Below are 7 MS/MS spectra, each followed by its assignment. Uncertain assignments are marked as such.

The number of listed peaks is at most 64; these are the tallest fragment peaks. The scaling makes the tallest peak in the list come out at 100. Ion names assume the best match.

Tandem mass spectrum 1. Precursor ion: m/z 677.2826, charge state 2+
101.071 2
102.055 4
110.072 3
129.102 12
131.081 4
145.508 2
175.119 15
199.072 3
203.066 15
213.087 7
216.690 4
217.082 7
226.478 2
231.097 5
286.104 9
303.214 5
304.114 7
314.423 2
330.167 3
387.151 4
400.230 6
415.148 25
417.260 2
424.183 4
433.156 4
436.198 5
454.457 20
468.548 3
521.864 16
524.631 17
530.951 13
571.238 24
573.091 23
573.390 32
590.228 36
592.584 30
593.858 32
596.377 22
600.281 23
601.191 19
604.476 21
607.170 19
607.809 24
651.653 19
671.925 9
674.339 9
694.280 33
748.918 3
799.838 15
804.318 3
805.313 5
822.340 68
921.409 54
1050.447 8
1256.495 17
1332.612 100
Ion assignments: 175.119 y1 +R, 436.198 y3 +TC[Carbamidomethyl], 694.280 y5 +EE, 822.340 y6 +Q, 921.409 y7 +V, 1050.447 y8 +E, 203.066 b2 +SD, 304.114 b3 +T, 433.156 b4 +E, 805.313 y6-NH3, 286.104 b3-H2O, 415.148 b4-H2O, 330.167 int. TEV, 387.151 int. QEE, 101.071 Q immonium, 102.055 E immonium
Peptide matches:
* SDTEVQEETC[Carbamidomethyl]R (0.99)
PTMs: carbamidomethylation on C10; Precursor mass error: -0.6 ppm; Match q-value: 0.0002; Organism: Trypanosoma brucei

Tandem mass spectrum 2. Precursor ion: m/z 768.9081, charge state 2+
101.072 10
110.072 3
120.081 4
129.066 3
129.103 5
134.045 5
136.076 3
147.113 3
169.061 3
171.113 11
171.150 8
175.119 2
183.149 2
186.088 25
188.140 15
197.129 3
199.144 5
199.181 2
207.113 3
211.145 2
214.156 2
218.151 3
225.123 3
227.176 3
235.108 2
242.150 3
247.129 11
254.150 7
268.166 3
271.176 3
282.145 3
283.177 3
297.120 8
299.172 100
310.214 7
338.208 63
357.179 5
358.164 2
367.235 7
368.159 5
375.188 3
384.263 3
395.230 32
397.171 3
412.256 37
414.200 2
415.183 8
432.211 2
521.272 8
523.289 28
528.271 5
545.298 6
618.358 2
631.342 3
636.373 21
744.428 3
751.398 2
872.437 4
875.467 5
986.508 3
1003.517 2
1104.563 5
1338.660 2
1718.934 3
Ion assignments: 147.113 y1 +K, 218.151 y2 +A, 631.342 y6, 744.428 y7 +I, 875.467 y8 +M, 1003.517 y9 +Q, 1104.563 y10 +T, 1338.660 y12 +SF, 199.144 b2 +VV, 129.103 y1-H2O, 384.263 y4-H2O, 986.508 y9-NH3, 268.166 b3-H2O, 171.150 a2, 101.072 Q immonium, 120.081 F immonium
Peptide matches:
* VVSFTQMIDNAIAK (0.90)
PTMs: none; Precursor mass error: -0.1 ppm; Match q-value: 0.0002; Organism: Trypanosoma brucei

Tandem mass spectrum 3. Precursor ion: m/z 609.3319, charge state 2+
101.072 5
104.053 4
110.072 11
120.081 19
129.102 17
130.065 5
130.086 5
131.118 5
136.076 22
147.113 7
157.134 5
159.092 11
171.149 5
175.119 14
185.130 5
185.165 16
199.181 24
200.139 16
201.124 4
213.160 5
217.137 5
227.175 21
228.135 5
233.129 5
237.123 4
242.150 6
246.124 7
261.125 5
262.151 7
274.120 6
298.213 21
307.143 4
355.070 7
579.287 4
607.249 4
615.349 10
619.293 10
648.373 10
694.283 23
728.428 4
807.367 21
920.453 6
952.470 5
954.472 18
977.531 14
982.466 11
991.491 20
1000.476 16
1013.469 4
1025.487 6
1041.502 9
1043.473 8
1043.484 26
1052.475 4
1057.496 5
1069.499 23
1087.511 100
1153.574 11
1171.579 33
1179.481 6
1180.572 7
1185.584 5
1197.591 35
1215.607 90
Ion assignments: 147.113 y1 +K, 307.143 y2 +C[Carbamidomethyl], 607.249 y5 +EGN, 694.283 y6 +S, 807.367 y7 +L, 920.453 y8 +L, 991.491 y9 +A, 227.175 b2 +LL, 298.213 b3 +A, 129.102 y1-H2O, 130.086 y1-NH3, 199.181 a2
Peptide matches:
* LLALLSEGNC[Carbamidomethyl]K (0.99)
PTMs: carbamidomethylation on C10; Precursor mass error: +0.6 ppm; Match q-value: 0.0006; Organism: Trypanosoma brucei

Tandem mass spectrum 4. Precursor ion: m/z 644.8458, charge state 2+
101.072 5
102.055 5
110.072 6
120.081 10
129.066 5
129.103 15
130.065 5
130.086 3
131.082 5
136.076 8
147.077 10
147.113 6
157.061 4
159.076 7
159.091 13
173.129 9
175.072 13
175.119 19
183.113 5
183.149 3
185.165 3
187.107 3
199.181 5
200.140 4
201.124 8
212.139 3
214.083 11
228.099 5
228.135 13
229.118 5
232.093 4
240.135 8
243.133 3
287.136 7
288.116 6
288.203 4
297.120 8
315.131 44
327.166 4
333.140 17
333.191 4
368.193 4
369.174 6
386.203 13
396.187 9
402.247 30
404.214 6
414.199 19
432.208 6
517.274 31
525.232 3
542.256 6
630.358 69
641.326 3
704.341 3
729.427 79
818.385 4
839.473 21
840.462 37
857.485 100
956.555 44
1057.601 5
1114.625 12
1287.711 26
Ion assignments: 175.119 y1 +R, 288.203 y2 +L, 402.247 y3 +N, 517.274 y4 +D, 630.358 y5 +L, 729.427 y6 +V, 857.485 y7 +Q, 956.555 y8 +V, 1057.601 y9 +T, 1114.625 y10 +G, 175.072 b2 +SS, 232.093 b3 +G, 333.140 b4 +T, 432.208 b5 +V, 839.473 y7-H2O, 840.462 y7-NH3, 157.061 b2-H2O, 214.083 b3-H2O, 315.131 b4-H2O, 414.199 b5-H2O, 542.256 b6-H2O, 641.326 b7-H2O, 147.077 a2, 404.214 a5, 131.082 int. GT-CO, 159.076 int. GT, 173.129 int. TV-CO, 183.113 int. TV-H2O, 200.140 int. VQ-CO, 201.124 int. TV, 228.135 int. VQ, 229.118 int. LD, 386.203 int. GTVQ, 101.072 Q immonium
Peptide matches:
* SSGTVQVLDNLR (0.99)
PTMs: none; Precursor mass error: -1.0 ppm; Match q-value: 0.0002; Organism: Trypanosoma brucei

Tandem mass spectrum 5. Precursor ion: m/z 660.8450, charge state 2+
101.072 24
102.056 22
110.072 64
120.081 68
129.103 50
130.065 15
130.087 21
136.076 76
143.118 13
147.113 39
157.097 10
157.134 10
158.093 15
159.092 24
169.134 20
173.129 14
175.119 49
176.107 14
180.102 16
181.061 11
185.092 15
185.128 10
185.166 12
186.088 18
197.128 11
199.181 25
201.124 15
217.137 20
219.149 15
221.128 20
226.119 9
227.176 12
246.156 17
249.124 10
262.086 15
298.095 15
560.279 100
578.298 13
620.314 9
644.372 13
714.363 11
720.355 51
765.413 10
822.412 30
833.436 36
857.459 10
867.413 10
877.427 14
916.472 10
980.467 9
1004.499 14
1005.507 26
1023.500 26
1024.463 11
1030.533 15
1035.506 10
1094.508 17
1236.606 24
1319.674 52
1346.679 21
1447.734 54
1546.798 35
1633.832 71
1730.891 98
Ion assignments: 175.119 y1 +R, 720.355 y6, 833.436 y7 +L, 980.467 y8 +M[Oxidation], 1094.508 y9 +N, 227.176 b2 +IL, 158.093 y1-NH3, 916.472 y8-CH4SO, 199.181 a2, 102.056 E immonium
Peptide matches:
* ILNM[Oxidation]LTTDVER (0.90)
PTMs: oxidation on M4; Precursor mass error: -0.0 ppm; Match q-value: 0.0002; Organism: Trypanosoma brucei

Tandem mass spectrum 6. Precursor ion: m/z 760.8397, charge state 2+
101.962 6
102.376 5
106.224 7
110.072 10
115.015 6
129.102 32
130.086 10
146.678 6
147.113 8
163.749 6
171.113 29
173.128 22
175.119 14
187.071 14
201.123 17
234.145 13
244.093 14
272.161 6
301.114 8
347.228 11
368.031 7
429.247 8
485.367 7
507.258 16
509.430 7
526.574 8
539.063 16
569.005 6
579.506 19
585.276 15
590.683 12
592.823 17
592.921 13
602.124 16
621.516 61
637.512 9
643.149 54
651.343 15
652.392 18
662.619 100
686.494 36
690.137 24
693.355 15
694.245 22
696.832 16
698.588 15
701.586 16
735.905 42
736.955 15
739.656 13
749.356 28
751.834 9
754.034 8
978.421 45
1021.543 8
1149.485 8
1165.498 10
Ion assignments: 147.113 y1 +K, 234.145 y2 +S, 347.228 y3 +L, 507.258 y4 +C[Carbamidomethyl], 749.356 y7 +GNA, 978.421 y9 +ND, 171.113 b2 +LG, 129.102 y1-H2O, 130.086 y1-NH3, 751.834 precursor-H2O^2+
Peptide matches:
* LGGEGENDGNAC[Carbamidomethyl]LSK (0.90)
PTMs: carbamidomethylation on C12; Precursor mass error: +5.0 ppm; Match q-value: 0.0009; Organism: Trypanosoma brucei

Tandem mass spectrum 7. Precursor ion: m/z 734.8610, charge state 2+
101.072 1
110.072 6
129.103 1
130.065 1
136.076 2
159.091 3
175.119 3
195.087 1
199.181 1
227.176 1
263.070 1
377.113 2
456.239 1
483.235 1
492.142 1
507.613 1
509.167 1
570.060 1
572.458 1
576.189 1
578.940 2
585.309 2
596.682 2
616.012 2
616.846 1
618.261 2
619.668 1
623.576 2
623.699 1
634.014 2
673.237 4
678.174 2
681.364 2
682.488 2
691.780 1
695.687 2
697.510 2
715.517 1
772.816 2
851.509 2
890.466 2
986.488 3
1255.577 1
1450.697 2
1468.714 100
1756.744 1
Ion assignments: 175.119 y1 +R, 986.488 y9, 483.235 b4, 1468.714 precursor, 101.072 Q immonium
Peptide matches:
* [Gln->pyro-Glu]-QSQRPSEVSPSQR (0.60)

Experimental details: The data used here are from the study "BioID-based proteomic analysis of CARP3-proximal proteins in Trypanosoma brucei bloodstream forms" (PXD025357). This sample is of Trypanosoma brucei origin. BioID streptavidin enrichment; short SDS-PAGE single band, reduction, alkylation, in-gel trypsin digest; nanoLC C18 108 min gradient on Q Exactive, positive mode, top-12 data-dependent HCD. The protease here was trypsin. Spectra were acquired on Q Exactive. Multiply charged fragments may be listed at their singly charged m/z, since the data were charge-deconvoluted.